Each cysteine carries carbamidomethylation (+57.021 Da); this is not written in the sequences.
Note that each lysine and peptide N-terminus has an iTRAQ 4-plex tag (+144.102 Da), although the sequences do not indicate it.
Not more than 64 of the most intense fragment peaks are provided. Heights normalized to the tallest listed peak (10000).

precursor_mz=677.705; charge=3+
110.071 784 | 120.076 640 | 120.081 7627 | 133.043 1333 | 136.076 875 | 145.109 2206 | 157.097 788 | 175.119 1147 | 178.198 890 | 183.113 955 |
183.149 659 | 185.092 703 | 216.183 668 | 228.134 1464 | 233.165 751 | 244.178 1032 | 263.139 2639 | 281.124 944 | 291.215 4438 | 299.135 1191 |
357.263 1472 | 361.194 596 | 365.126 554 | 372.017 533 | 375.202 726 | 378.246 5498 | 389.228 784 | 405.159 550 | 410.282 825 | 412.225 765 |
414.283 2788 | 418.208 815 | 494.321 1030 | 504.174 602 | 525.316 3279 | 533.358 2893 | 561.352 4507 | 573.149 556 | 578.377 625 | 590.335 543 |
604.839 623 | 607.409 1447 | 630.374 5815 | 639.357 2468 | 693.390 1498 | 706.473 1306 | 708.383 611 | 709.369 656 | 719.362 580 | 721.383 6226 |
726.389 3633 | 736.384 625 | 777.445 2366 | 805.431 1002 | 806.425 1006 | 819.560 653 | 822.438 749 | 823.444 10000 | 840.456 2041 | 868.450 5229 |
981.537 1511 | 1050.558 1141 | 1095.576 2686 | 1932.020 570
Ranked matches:
1. VLGFCFLNLPSNFSK [almost certain]
Modifications: only the fixed ones; Formula: C90[13C]6H147N21[15N]2O23S; Monoisotopic mass: 2030.0903 Da; Share of listed intensity explained: 71%; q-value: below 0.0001; Order not fixed by the main ion series: none
Annotated peaks:
mz,ion
120.081,imm. F
133.043,imm. C(cam)
145.109,whole tag
157.097,internal PS-CO
185.092,internal PS
216.183,a1
228.134,internal LN
244.178,b1
281.124,internal PSN-H2O
291.215,y1
299.135,internal PSN
357.263,b2
365.126,internal GFC
375.202,internal FLN
378.246,y2
412.225,y6++
414.283,b3
525.316,y3
533.358,a4
561.352,b4
639.357,y4
693.390,a5
708.383,y5-H2O
709.369,y5-NH3
721.383,b5
726.389,y5
805.431,y6-H2O
823.444,y6
840.456,a6
868.450,b6
981.537,b7
1095.576,b8

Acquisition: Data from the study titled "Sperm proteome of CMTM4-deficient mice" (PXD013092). Sample origin: Mus musculus. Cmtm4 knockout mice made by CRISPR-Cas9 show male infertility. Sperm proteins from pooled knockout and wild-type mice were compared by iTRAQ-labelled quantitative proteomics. The sample: material: sperm; itraq mix: Cmtm4 knockout and wild type. The enzyme used for digestion was trypsin. Spectrometer: Q Exactive.